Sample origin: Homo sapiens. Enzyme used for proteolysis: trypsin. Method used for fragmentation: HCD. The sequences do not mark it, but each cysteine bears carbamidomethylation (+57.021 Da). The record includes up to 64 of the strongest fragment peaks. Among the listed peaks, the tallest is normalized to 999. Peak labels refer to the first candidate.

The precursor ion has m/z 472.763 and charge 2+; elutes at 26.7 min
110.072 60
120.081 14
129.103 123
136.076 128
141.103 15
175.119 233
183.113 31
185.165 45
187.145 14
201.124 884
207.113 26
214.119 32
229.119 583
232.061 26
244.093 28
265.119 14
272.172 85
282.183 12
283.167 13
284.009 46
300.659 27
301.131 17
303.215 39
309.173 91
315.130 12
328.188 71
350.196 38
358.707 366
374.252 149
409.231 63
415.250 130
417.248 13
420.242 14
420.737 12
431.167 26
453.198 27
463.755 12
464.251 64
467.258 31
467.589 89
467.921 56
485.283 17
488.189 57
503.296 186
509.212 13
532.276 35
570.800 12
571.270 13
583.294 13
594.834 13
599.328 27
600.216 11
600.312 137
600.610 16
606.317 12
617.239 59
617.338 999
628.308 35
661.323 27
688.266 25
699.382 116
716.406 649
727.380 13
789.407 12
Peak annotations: {"617.338": "y5", "201.124": "a2", "716.406": "y6", "229.119": "b2", "358.707": "y6^2", "175.119": "y1", "503.296": "y4", "374.252": "y3", "600.312": "y5-NH3", "415.250": "y7^2", "699.382": "y6-NH3", "309.173": "y5^2", "328.188": "b3", "464.251": "p-NH3^2", "303.215": "y2", "350.196": "y6-NH3^2", "214.119": "int. VN", "244.093": "int. NE", "300.659": "y5-NH3^2", "599.328": "y5-H2O", "485.283": "y4-H2O", "571.270": "b5", "463.755": "p-H2O^2", "315.130": "int. NEA"}
Putative peptide: DLVNEAKR
Probability: 99%
PTMs: none
Calculated monoisotopic mass: 943.5087 Da
Cleavages seen: 7 of 7
Source protein: Kelch-like protein 29 (KLHL29, Q96CT2)
Species: Homo sapiens